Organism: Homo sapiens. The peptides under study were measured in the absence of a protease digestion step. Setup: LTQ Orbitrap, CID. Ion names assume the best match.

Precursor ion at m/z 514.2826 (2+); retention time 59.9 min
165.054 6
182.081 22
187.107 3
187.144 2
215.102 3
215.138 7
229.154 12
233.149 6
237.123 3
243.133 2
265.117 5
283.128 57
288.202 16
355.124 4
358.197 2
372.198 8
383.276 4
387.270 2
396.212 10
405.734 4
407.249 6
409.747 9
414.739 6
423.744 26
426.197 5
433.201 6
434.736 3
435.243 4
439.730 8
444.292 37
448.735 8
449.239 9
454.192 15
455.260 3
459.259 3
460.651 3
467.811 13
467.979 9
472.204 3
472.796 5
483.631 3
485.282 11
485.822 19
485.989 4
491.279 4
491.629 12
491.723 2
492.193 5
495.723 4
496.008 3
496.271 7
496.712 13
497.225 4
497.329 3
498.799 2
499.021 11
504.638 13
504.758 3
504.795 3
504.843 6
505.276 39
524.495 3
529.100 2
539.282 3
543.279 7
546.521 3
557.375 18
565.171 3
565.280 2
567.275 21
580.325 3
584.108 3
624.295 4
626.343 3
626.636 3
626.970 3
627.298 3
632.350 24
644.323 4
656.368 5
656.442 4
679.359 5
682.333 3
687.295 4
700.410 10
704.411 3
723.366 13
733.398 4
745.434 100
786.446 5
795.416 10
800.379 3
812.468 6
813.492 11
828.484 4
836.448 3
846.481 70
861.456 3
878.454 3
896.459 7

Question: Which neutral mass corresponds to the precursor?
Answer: Computed: 1026.551 Da. Method: (m/z − 1.00728) × 2.

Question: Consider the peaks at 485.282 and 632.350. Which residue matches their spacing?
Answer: gap=147.068; residue=phenylalanine (F); residue mass=147.068

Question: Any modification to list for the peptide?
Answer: No, none to report.

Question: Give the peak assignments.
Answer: 182.081 -> y1 +Y; 283.128 -> y2 +T; 396.212 -> y3 +I; 543.279 -> y4 +F; 656.368 -> y5 +I; 812.468 -> y6 +R; 372.198 -> b3 +SQR; 485.282 -> b4 +I; 632.350 -> b5 +F; 745.434 -> b6 +I; 846.481 -> b7 +T; 423.744 -> b7 2+; 265.117 -> y2-H2O; 414.739 -> b7-H2O 2+; 505.276 -> prec-H2O 2+; 187.144 -> int. IT-CO; 215.138 -> int. IT

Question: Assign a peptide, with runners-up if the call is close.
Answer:
#1 SQRIFITY | confident
Looks chimeric with: EAGDVIGVLR, 2+, precursor 514.79. Ions: 288.202 -> y2; 387.270 -> y3; 444.292 -> y4; 472.204 -> b5; 557.375 -> y5; 656.442 -> y6